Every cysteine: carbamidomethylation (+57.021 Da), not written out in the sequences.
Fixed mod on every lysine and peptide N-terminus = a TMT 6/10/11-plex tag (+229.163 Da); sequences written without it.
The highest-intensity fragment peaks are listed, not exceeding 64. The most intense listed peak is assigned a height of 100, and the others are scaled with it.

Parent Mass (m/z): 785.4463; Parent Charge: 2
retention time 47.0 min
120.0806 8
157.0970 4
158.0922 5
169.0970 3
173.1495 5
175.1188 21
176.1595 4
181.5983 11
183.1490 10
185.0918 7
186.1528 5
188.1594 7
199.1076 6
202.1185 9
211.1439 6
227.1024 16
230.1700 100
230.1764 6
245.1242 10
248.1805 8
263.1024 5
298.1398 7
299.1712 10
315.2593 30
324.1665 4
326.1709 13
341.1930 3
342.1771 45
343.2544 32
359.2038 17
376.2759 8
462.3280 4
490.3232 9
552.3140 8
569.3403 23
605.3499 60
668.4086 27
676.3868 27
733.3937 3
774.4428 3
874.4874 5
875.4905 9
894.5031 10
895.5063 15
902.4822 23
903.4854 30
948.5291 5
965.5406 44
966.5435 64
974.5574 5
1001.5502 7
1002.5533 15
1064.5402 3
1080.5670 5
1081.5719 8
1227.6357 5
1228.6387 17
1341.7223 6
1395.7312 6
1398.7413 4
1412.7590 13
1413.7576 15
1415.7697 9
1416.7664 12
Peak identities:
  120.0806 immonium F
  157.0970 PS-CO internal
  158.0922 y(1)-NH3
  169.0970 AP internal
  175.1188 y(1)
  183.1490 PL-CO internal
  185.0918 PS internal
  199.1076 PE-CO internal
  211.1439 PL internal
  227.1024 PE internal
  230.1700 whole tag
  245.1242 y(2)-NH3
  263.1024 FD internal
  298.1398 APE internal
  315.2593 a(1)
  326.1709 PEV internal
  341.1930 y(3)-H2O
  342.1771 y(3)-NH3
  343.2544 b(1)
  359.2038 y(3)
  462.3280 a(2)
  490.3232 b(2)
  552.3140 y(5)-NH3
  569.3403 y(5)
  605.3499 b(3)
  668.4086 y(6)
  676.3868 b(4)
  874.4874 a(6)
  894.5031 y(8)
  902.4822 b(6)
  965.5406 y(9)
  1001.5502 b(7)
  1080.5670 y(10)
  1227.6357 y(11)
ID: LFDAPEVPLPSR
Est. probability: 99%
Monoisotopic mass: 1568.8765 Da
Mass error: +1.0 ppm
Matched intensity: 66%
Cleavages seen: 8 of 11
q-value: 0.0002
Protein match: Serine/threonine-protein kinase mTOR (Mtor, P42346)
Position in protein: 1121-1132
Organism: Rattus norvegicus
Order taken from the database: P5-E6, P8-L9, P10-S11

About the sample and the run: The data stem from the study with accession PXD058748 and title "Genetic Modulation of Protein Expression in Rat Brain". This sample is of Rattus norvegicus origin. The sample: material: whole brain. Enzyme used for proteolysis: trypsin. Data were collected with HCD fragmentation on Orbitrap Fusion.